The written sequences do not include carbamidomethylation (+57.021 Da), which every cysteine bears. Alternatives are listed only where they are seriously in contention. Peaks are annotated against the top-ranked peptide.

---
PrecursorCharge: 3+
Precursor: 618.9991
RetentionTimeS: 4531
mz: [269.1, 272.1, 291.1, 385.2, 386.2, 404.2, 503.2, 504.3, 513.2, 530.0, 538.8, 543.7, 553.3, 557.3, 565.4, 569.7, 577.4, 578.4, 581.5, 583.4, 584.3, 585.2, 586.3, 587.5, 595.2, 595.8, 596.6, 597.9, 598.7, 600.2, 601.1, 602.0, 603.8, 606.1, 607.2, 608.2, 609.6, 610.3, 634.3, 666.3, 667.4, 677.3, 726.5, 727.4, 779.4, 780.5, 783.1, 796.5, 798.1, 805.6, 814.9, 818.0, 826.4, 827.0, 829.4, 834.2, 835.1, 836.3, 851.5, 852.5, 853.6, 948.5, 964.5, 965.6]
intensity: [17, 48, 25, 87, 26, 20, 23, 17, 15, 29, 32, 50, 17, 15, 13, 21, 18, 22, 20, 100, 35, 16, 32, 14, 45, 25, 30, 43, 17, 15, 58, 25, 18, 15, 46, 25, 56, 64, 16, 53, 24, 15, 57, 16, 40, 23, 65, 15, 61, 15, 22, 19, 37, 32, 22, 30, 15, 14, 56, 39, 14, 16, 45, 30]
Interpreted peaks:
291.1  y3 +SGK
404.2  y4 +I
503.2  y5 +V
666.3  y6 +Y
779.4  y7 +L
798.1  y15(2+)
538.8  b10(2+)
595.2  b11(2+) +L
726.5  b13(2+) +YV
783.1  b14(2+) +I
826.4  b15(2+) +S
530.0  b10-H2O(2+)
586.3  b11-H2O(2+)
667.4  y6 M+1
780.5  y7 M+1
Ranked matches:
1. IFSSPQESSLLYVISGK | 90%
Precursor error: -1.1 ppm
Intensity explained: 29%
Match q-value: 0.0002
Order taken from the database: I1-F2, S3-L10, G16-K17

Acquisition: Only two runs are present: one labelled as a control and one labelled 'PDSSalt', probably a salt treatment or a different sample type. enzyme=trypsin. Fragmentation was carried out by CID. The fragment scans are low resolution (about ±0.5 m/z).